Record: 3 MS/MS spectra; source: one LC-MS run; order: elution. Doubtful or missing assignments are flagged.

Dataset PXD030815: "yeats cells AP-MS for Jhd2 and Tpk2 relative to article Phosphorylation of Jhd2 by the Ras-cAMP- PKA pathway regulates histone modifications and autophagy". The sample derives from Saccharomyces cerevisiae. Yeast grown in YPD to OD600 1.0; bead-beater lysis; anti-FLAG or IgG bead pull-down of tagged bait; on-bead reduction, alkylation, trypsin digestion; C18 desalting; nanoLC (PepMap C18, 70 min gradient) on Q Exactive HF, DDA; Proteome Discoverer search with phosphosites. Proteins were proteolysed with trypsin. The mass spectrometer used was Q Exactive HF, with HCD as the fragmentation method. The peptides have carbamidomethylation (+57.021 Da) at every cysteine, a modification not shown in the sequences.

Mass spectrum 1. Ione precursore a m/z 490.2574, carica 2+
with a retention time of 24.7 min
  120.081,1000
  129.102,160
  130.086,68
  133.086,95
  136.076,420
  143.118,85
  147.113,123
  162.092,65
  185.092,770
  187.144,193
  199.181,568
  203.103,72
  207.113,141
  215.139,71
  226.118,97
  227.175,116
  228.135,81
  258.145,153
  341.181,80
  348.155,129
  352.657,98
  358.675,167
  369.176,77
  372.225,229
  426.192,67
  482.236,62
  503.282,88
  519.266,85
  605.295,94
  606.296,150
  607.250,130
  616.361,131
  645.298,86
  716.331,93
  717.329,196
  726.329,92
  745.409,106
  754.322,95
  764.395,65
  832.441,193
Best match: FSEINIEK
Match probability: 0.95
Chemical formula: C44H70N10O15; Bond coverage: 5 of 7; Order not shown by the fragments: N5-E7
Labelled peaks: 147.113 -> y1 | 503.282 -> y4 | 616.361 -> y5 | 745.409 -> y6 | 832.441 -> y7 | 129.102 -> y1-H2O | 130.086 -> y1-NH3 | 258.145 -> y2-H2O | 207.113 -> a2 | 120.081 -> imm(F)

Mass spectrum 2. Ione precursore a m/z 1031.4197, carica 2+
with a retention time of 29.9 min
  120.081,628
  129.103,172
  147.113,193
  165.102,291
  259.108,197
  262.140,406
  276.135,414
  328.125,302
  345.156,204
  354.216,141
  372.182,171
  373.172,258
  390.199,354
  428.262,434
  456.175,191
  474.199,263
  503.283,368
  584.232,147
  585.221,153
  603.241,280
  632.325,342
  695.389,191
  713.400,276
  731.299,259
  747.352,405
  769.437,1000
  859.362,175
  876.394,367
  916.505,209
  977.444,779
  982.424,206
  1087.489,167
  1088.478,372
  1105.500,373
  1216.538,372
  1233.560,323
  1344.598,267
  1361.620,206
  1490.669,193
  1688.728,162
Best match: unassigned

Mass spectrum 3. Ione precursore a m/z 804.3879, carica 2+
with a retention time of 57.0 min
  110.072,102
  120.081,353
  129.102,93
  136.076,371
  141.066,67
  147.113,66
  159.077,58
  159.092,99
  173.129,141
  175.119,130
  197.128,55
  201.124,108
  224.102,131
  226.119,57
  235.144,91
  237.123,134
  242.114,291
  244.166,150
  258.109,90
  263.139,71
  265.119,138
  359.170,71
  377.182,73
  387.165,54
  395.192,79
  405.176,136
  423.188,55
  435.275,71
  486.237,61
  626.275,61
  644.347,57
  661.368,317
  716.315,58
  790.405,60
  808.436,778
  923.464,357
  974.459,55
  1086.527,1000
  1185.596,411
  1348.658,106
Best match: no peptide assigned